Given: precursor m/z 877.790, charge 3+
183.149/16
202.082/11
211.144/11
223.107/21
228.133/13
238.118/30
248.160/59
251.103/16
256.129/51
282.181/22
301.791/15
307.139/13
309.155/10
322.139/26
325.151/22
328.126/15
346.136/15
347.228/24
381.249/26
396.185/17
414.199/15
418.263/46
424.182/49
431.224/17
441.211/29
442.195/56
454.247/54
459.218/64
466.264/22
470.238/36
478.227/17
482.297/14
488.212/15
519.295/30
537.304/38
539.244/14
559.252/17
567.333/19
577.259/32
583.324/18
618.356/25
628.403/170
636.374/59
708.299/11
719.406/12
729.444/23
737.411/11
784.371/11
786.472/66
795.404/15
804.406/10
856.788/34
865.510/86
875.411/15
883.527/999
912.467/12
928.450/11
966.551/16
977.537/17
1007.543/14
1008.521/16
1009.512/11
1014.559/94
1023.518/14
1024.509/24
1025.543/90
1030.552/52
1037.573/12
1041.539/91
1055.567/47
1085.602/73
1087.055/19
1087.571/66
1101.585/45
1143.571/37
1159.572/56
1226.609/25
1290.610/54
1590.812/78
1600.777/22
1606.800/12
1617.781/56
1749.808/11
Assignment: IGSSNPPM(ox)KIPGTSYAMPGTPIAVTK
Confidence in the match: 90%
Chemical formula: C116H191N29O36S2
Matched intensity: 71%
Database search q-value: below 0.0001
Source protein: Fucose-specific lectin (SMACR_08704, A0A8S8ZP26)
Annotation:
m/z 248.160: y2
m/z 347.228: y3
m/z 418.263: y4
m/z 628.403: y6
m/z 729.444: y7
m/z 786.472: y8
m/z 883.527: y9
m/z 1014.559: y10
m/z 1085.602: y11
m/z 1590.812: y16
m/z 1087.055: y21 2+
m/z 459.218: b5
m/z 928.450: b9
m/z 1041.539: b10
m/z 1617.781: b16
m/z 865.510: y9-H2O
m/z 441.211: b5-H2O
m/z 442.195: b5-NH3
m/z 539.244: b6-NH3
m/z 977.537: b10-CH4SO
m/z 1023.518: b10-H2O
m/z 1024.509: b10-NH3
m/z 1600.777: b16-NH3
m/z 431.224: a5
m/z 183.149: int IP-CO
m/z 202.082: int SN
m/z 211.144: int IP
m/z 223.107: int SY-CO
m/z 238.118: int PGT-H2O
m/z 251.103: int SY
m/z 256.129: int PGT
m/z 282.181: int PIA
m/z 309.155: int NPP
m/z 322.139: int SYA
m/z 346.136: int GSSN
m/z 381.249: int PIAV
m/z 396.185: int SNPP
m/z 466.264: int PGTPI
m/z 470.238: int PPM(ox)K
m/z 482.297: int PIAVT
m/z 537.304: int PGTPIA
m/z 577.259: int PGTSYA
m/z 583.324: int PPM(ox)KI

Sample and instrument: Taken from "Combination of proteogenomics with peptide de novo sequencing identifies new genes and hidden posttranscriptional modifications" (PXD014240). Source species: Sordaria macrospora. Digested with trypsin.